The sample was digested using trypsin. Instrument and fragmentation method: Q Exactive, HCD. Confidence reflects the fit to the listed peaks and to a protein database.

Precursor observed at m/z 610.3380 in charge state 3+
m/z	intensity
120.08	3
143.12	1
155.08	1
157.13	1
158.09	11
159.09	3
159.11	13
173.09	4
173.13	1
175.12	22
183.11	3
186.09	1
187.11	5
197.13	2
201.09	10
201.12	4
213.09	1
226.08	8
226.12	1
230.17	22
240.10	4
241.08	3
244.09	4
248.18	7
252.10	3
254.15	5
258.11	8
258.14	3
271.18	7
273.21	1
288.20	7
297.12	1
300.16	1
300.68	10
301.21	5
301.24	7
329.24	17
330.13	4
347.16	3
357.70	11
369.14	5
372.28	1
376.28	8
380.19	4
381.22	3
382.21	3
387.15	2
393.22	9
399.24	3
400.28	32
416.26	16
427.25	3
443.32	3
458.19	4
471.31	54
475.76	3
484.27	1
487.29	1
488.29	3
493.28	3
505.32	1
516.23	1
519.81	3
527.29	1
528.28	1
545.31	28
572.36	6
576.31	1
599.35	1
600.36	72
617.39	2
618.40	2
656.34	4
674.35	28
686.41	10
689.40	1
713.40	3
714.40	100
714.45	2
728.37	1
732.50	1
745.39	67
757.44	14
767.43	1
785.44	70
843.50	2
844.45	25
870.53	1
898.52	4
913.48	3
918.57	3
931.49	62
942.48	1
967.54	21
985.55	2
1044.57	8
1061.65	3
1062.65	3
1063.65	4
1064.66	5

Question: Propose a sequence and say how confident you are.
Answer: (+229.16)-VAAENALSVAEEQIR 99%

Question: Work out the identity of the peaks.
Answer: 714.40 = b5; 600.36 = b4; 785.44 = b6; 745.39 = y6; 931.49 = y8; 471.31 = b3; 400.28 = b2; 545.31 = y4; 674.35 = y5; 844.45 = y7; 230.17 = tag ion; 175.12 = y1; 967.54 = b8-H2O; 329.24 = b1; 416.26 = y3; 757.44 = a6; 159.11 = int SV-CO; 158.09 = y1-NH3; 686.41 = a5; 201.09 = int AE; 226.08 = int EN-H2O; 1044.57 = y9; 258.11 = int EQ; 301.24 = a1; 271.18 = y2-NH3; 288.20 = y2; 572.36 = a4; 187.11 = int SV; 369.14 = int EEQ-H2O; 458.19 = int AEEQ; 898.52 = b7; 173.09 = int AE-CO; 656.34 = y5-H2O; 330.13 = int AEE; 244.09 = int EN; 240.10 = int EQ-H2O; 201.12 = int LS; 183.11 = int LS-H2O; 913.48 = y8-H2O; 399.24 = y3-NH3; 443.32 = a3; 258.14 = int SVA; 387.15 = int EEQ; 985.55 = b8; 527.29 = y4-H2O; 528.28 = y4-NH3; 186.09 = int NA; 173.13 = int LS-CO; 870.53 = a7; 372.28 = a2; 300.16 = int VAE; 767.43 = b6-H2O

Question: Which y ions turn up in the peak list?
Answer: y1, y2, y3, y4, y5, y6, y7, y8 and y9.